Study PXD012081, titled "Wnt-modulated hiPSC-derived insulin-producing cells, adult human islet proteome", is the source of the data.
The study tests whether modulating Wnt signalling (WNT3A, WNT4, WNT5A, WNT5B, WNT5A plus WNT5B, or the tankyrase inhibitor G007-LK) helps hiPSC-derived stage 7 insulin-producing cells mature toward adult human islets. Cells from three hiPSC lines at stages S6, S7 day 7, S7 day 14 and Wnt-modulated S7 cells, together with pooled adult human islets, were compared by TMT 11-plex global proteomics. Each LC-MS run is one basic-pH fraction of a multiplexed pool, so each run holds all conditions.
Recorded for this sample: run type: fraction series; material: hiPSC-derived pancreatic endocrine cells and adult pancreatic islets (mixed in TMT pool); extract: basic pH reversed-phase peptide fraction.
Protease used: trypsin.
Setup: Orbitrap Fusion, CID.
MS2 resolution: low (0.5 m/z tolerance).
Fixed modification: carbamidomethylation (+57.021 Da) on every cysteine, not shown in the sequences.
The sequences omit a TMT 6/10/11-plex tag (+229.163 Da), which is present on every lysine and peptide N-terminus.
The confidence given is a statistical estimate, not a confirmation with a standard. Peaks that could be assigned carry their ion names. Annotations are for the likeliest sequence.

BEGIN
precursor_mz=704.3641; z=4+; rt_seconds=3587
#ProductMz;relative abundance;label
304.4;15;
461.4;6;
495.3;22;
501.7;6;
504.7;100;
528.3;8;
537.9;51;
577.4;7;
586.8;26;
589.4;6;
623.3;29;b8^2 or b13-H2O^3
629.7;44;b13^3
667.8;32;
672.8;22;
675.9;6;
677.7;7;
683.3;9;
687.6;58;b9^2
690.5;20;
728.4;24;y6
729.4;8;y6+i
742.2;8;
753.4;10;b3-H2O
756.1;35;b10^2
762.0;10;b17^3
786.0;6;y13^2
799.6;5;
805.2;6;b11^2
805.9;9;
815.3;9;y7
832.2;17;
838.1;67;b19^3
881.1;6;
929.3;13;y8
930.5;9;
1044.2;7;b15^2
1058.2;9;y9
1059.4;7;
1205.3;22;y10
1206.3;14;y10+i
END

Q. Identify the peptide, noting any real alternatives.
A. KPSTEGGEEHVFENSPVLDER [confident]